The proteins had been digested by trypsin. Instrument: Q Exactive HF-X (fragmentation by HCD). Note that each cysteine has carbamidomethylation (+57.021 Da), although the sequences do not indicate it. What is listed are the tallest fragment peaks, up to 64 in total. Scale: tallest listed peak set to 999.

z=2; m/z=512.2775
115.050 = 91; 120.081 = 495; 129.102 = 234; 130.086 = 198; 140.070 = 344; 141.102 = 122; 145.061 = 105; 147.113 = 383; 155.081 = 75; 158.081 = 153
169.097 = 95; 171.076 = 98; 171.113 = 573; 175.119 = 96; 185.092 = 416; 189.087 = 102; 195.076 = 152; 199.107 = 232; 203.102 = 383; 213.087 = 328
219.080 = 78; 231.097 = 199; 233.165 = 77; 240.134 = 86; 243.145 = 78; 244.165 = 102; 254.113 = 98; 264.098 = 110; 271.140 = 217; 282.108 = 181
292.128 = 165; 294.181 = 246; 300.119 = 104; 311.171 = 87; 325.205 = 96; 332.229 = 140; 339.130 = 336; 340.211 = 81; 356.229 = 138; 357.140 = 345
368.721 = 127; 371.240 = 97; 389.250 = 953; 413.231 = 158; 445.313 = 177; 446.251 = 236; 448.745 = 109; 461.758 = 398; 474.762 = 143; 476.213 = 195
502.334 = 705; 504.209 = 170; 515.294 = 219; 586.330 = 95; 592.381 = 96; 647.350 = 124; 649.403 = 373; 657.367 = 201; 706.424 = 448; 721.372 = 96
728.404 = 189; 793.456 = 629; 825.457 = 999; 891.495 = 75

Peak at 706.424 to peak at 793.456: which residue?
A residue mass of 87.032, that of serine (S), matches the observed gap of 87.032.

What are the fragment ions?
147.11 = y1 +K, 389.25 = y2 +K(+114.04), 502.33 = y3 +I, 649.40 = y4 +F, 325.21 = y4++, 706.42 = y5 +G, 793.46 = y6 +S, 231.10 = b2 +ET, 129.10 = y1-H2O, 130.09 = y1-NH3, 371.24 = y2-H2O, 213.09 = b2-H2O, 300.12 = b3-H2O, 357.14 = b4-H2O, 504.21 = b5-H2O, 203.10 = a2, 292.13 = internal-SGF, 120.08 = immonium F

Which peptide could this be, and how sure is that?
* ETSGFIK(+114.04)K	99%

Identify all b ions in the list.
b2.

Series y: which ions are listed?
y1, y2, y3, y4, y5 and y6.

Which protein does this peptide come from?
Translation elongation factor 1a (A0A0F7SHI4), residues 228 to 235 (other genes whose proteins hold it: 2).